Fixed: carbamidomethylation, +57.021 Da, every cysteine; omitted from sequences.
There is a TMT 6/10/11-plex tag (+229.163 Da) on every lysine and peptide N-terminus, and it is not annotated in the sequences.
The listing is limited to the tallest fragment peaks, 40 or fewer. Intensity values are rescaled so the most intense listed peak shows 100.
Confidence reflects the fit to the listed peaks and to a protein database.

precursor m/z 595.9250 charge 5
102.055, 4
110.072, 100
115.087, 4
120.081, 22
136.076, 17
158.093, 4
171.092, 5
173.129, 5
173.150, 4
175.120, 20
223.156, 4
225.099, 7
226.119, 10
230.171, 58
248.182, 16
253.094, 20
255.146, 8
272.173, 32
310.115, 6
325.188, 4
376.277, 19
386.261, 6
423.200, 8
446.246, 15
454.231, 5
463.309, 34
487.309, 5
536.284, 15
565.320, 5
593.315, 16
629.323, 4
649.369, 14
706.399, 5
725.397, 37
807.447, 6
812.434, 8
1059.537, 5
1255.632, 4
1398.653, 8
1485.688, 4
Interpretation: SEFITHDSHDSIKELDSLSK - highly likely, 90%
Modified residues: only the fixed ones
Formula: C122[13C]12H214N29[15N]3O43
Calculated mass: 2974.5856 Da
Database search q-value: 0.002
Protein match: Histone-lysine N-methyltransferase SETD2 (SETD2, Q9BYW2)
Taxon: Homo sapiens
Observed mass: 2974.589 Da
Marked peaks: 110.072 [Imm-H], 230.171 [tag ion], 463.309 [y_2], 120.081 [Imm-F], 253.094 [internal HD], 376.277 [y_1], 593.315 [b_3], 446.246 [b_2], 1398.653 [b_10], 225.099 [internal SH], 807.447 [b_5], 1059.537 [b_7], 706.399 [b_4], 487.309 [internal KE], 565.320 [a_3], 223.156 [y_2-18^2], 102.055 [Imm-E], 1485.688 [b_11]

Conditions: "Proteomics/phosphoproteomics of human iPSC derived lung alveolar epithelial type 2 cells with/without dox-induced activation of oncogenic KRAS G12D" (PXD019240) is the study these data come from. Species: Homo sapiens. Sample details: strain: iPSC line with NKX2-1 GFP and SFTPC tdTomato reporters; material: iPSC-derived alveolar epithelial type 2 cells; genotype: doxycycline-inducible KRAS G12D in AAVS1; extract: whole proteome; tmt mix: doxycycline vs vehicle. The protein sample was treated with trypsin for digestion. Note that the instrument was Q Exactive HF-X. Where isotope peaks gave a fragment's charge, it was converted to its singly charged m/z.